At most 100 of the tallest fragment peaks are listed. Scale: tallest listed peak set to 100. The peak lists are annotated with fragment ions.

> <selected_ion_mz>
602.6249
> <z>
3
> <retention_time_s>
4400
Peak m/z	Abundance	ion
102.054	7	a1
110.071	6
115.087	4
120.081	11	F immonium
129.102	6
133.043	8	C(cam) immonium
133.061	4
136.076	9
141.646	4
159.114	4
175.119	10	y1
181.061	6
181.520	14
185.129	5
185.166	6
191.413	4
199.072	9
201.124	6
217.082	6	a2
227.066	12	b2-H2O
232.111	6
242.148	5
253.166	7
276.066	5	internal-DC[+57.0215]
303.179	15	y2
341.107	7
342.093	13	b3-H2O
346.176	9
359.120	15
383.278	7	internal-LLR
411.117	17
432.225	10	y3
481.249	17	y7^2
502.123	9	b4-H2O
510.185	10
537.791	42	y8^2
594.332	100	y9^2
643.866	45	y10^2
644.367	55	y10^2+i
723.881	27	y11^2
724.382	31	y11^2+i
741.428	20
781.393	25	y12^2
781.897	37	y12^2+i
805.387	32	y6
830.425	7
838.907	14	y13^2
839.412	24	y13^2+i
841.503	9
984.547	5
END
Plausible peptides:
* EDDC[+57.0215]VLLRPFEEQR | probable
Modifications: carbamidomethylation on C4
Molecular formula: C76H120N22O27S
Calculated mass: 1804.8414 Da
Precursor mass error: +6.3 ppm
Intensity explained: 74%
Protein: AAA family protein (TGME49_211690, S8GHS9)
Protein positions: 782-795
Taxon: Toxoplasma gondii
Neutral mass: 1804.853 Da
Order not fixed by the main ion series: P9-E11

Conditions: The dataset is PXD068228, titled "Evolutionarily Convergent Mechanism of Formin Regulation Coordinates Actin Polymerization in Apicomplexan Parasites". The sample originates from Toxoplasma gondii ME49. Experimental condition: strain: ME49; extract: in-gel tryptic digest. The protein sample was treated with trypsin for digestion. The peptides were measured on Orbitrap Eclipse.